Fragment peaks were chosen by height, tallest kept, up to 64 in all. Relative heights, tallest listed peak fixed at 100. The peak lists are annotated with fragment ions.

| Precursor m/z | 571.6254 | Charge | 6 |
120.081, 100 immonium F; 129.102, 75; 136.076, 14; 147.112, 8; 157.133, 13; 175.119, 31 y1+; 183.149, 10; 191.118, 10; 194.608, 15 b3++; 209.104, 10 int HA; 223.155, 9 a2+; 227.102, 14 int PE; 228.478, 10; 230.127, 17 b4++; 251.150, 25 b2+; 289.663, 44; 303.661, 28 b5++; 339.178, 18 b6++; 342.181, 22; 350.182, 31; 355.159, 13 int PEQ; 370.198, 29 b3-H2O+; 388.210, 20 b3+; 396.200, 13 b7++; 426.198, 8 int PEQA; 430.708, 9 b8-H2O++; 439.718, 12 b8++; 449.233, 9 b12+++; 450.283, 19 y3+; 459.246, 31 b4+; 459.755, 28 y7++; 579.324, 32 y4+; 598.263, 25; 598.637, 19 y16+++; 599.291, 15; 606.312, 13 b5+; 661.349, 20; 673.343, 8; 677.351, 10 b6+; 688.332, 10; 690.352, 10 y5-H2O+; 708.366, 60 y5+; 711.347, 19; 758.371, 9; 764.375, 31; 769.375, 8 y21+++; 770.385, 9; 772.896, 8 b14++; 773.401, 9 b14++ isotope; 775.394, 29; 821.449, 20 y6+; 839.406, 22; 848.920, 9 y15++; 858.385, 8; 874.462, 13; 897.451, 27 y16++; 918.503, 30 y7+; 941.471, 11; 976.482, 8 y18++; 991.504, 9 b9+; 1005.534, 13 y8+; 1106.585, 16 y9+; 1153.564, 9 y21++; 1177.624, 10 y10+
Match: HLHAFANSLKPEQASPSAHSHATSPLEEFKR
Reliability: 99%
Formula: C151H230N46O46
Bonds covered: 23 of 30
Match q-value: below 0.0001
From protein: Sphingomyelin phosphodiesterase 4 (SMPD4, Q9NXE4)
Residues whose order the peaks leave open: H1-L2, P11-E12, S17-H21, F29-K30

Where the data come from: Source species: Homo sapiens. Sample conditions: strain: HEK-293T; material: nuclear extract; extract: mNeonGreen-Trap immunoprecipitation. Protein cleavage by trypsin. Acquisition details: instrument Orbitrap Exploris 480, fragmentation HCD.